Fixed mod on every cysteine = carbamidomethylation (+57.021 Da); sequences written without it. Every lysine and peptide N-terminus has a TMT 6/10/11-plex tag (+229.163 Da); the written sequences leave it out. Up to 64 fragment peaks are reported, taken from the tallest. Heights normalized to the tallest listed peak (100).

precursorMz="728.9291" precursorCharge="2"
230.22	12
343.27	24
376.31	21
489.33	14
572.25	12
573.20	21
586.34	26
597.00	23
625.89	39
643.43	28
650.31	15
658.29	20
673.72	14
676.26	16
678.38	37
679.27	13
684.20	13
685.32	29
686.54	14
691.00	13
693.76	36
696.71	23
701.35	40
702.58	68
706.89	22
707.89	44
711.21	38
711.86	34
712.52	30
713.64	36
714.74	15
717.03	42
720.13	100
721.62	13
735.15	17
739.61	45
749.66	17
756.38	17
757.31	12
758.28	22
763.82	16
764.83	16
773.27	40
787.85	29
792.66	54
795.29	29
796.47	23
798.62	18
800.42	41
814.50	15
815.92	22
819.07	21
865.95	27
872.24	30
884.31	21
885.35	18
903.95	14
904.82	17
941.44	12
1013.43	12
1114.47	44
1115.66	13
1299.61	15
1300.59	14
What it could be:
#1 LTQALQGPLMR 0.99
PTMs: only the fixed ones
Molecular formula: C61[13C]4H114N17[15N]O17S
Calculated mass: 1455.8435 Da
Backbone bonds with an ion: 7 of 10
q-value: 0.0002
From protein: Malonyl-CoA decarboxylase, mitochondrial (Mlycd, Q99J39)
Protein positions: 389-399
Organism: Mus musculus
Precursor neutral mass: 1455.844 Da
What each peak is: y5 at 573.20, y6 at 701.35, y7 at 814.50, y9 at 1013.43, y10 at 1114.47, b1 at 343.27, b3 at 572.25, b4 at 643.43, b5 at 756.38, b7 at 941.44, prec-H2O++ at 720.13, y10 isotope at 1115.66

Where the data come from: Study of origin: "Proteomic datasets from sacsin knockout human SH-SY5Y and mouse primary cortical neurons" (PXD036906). Derived from Mus musculus. Protease: trypsin. Fragmentation mode: CID. Low-resolution MS/MS; allow 0.5 m/z on fragment masses.